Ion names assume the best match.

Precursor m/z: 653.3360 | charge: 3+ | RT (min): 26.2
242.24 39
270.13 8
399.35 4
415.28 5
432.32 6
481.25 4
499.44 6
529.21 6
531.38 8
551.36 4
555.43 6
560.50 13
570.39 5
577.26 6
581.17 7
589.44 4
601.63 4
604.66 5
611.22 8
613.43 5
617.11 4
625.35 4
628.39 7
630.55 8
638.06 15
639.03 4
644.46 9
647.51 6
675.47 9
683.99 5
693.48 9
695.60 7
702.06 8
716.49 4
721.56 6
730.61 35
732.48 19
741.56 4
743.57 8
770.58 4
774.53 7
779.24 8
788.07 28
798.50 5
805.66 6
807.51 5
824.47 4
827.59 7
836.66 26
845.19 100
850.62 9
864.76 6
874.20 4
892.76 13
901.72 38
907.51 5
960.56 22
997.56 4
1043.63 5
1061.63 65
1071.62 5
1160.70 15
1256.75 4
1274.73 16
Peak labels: 242.24 -> a2, 432.32 -> y4, 499.44 -> b4, 531.38 -> y10 2+, 560.50 -> y5, 638.06 -> y12 2+, 675.47 -> y6, 702.06 -> y13 2+, 730.61 -> y14 2+, 732.48 -> y7, 788.07 -> y15 2+, 798.50 -> b7, 845.19 -> y16 2+, 892.76 -> b17 2+ or y17-H2O 2+, 901.72 -> y17 2+, 960.56 -> y9, 1043.63 -> y10-H2O, 1061.63 -> y10, 1160.70 -> y11, 1256.75 -> y12-H2O, 1274.73 -> y12
Suggested sequence: (cam)-VLNDGQNVTLDGDKGTVR
Probability correct: 0.80

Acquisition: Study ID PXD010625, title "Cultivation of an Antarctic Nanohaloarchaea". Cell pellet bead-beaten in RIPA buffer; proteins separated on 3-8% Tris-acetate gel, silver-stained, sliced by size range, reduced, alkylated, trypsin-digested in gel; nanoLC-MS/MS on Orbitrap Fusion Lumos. Conditions of this sample: run type: fraction series; organism: Candidatus Nanohaloarchaeum antarcticus with Halorubrum lacusprofundi (enrichment co-culture); material: cells (whole cell protein extract); extract: SDS-PAGE gel slice, in-gel trypsin digest; fraction: gel slice 95-175 kDa. Digestion protease: trypsin. Instrument | Orbitrap Fusion Lumos. Low-resolution MS/MS; allow 0.5 m/z on fragment masses.